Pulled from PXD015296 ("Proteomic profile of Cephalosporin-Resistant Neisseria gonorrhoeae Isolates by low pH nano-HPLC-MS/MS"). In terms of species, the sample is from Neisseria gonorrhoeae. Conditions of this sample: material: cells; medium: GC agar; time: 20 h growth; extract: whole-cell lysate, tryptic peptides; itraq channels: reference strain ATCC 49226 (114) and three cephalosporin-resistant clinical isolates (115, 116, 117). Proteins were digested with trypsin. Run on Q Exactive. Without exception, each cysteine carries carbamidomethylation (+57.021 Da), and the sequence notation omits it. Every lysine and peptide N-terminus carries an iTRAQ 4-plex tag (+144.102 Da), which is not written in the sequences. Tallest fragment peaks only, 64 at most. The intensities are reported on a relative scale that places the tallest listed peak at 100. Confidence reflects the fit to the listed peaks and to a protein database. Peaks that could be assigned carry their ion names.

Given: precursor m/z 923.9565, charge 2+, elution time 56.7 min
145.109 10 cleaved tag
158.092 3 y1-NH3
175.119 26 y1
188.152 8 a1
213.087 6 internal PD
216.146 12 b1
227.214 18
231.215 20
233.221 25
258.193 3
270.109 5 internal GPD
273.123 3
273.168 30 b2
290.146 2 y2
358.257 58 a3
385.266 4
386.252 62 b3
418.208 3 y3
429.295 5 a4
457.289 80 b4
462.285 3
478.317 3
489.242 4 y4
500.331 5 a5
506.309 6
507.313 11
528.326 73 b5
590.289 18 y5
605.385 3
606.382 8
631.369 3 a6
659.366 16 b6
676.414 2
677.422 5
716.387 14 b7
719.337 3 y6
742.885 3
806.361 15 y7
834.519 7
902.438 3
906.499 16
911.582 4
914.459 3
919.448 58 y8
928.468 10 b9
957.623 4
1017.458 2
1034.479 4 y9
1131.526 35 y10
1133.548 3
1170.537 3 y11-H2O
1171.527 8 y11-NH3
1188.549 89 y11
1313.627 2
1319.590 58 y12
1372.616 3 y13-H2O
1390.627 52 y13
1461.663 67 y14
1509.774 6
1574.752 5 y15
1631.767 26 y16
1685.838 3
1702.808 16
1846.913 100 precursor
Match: AGIAAMGPDISETAQDR (99%)
Modified residues: only the fixed ones | Formula: C73[13C]3H127N22[15N]O28S | Calculated mass: 1845.9013 Da | Precursor error: -1.5 ppm | Cleavages seen: 16 of 16 | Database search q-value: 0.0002 | From protein: Ribosomal RNA small subunit methyltransferase G (rsmG, Q5F5X7) | Protein's organism: Neisseria gonorrhoeae